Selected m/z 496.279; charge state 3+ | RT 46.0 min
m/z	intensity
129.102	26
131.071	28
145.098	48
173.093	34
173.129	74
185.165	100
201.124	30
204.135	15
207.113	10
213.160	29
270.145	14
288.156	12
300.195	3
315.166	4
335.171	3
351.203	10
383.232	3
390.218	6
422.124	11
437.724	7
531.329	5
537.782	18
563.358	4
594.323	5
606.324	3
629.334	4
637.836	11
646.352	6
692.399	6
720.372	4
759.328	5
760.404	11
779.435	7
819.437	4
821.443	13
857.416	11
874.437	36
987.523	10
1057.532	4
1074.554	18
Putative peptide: LVSLSINNDDIKR - 0.99
Modifications: none | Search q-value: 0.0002 | Protein: Heptatricopeptide repeat and RAP domain-containing protein, putative (PF3D7_0105200, Q8I289) | Taxon: Plasmodium falciparum | Order not shown by the fragments: L1-V2, D10-R13
Fragment ions: 185.165 (a2); 173.129 (int. SL-CO); 874.437 (y7); 201.124 (int. SL); 213.160 (b2); 537.782 (y9++); 1074.554 (y9); 270.145 (int. SLS-H2O); 288.156 (int. SLS); 637.836 (y11++); 857.416 (y7-NH3); 987.523 (y8); 437.724 (y7++); 646.352 (y5); 594.323 (y10++); 531.329 (y4); 1057.532 (y9-NH3); 315.166 (y5-NH3++); 300.195 (b3)

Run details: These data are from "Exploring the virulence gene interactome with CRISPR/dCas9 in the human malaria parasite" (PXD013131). Sample: Plasmodium falciparum 3D7. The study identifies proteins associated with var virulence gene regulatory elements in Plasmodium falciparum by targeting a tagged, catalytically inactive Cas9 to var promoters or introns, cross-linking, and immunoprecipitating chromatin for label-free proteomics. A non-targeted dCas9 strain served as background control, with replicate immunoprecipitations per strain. Experimental condition: strain: 3D7. enzyme=trypsin. Recorded with HCD fragmentation (instrument: Q Exactive HF-X).